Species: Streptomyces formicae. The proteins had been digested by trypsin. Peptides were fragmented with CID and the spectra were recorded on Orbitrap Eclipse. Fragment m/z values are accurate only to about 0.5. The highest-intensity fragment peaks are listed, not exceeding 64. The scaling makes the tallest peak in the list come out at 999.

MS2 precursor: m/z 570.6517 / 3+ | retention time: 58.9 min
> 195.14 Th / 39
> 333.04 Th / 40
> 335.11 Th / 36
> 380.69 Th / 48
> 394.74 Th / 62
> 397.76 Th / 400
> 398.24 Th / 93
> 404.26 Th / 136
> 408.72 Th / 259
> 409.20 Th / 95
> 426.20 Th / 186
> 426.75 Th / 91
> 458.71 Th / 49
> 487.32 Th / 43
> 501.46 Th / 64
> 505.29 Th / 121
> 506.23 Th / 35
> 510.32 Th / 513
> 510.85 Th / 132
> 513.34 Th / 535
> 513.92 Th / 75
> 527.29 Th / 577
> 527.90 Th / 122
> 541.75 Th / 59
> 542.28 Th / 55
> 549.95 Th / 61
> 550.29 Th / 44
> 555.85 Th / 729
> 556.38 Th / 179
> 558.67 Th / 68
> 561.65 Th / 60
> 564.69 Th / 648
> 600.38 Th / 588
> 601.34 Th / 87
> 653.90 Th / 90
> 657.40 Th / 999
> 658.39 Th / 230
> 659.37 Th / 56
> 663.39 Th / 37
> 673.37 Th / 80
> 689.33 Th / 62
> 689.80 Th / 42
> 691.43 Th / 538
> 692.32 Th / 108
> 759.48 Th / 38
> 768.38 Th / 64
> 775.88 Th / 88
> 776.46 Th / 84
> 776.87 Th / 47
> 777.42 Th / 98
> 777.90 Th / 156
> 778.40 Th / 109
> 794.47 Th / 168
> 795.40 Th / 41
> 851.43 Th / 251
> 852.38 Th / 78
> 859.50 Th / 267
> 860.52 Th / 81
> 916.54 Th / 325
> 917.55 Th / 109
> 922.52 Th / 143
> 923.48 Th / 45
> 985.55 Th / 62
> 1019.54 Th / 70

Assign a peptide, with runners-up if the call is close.
[TMTpro]-VTWPAGHGPVAGTR
Probability correct: 0.99
Close rivals: none close

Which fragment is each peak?
397.76 (y_8²⁺) | 404.26 (y_4 or b_1) | 426.20 (y_9²⁺) | 487.32 (b_2-H2O) | 505.29 (b_2) | 506.23 (b_2+i) | 510.32 (y_11²⁺) | 527.29 (b_7²⁺) | 555.85 (b_8²⁺) | 564.69 (precursor-H2O³⁺) | 600.38 (y_6) | 601.34 (y_6+i) | 653.90 (b_10²⁺ or y_13²⁺) | 657.40 (y_7) | 658.39 (y_7+i) | 663.39 (a_3) | 673.37 (b_3-H2O) | 689.33 (b_11²⁺) | 691.43 (b_3) | 692.32 (b_3+i) | 759.48 (b_13-H2O²⁺) | 768.38 (b_13²⁺) | 776.46 (y_8-H2O) | 777.42 (y_8-NH3) | 794.47 (y_8) | 795.40 (y_8+i) | 851.43 (y_9) | 852.38 (y_9+i) | 859.50 (b_5) | 860.52 (b_5+i) | 916.54 (b_6) | 917.55 (b_6+i) | 922.52 (y_10) | 923.48 (y_10+i) | 1019.54 (y_11)

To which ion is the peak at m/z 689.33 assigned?
The m/z 689.33 peak is b_11²⁺, meaning the first 11 residues (VTWPAGHGPVA), charge 2+.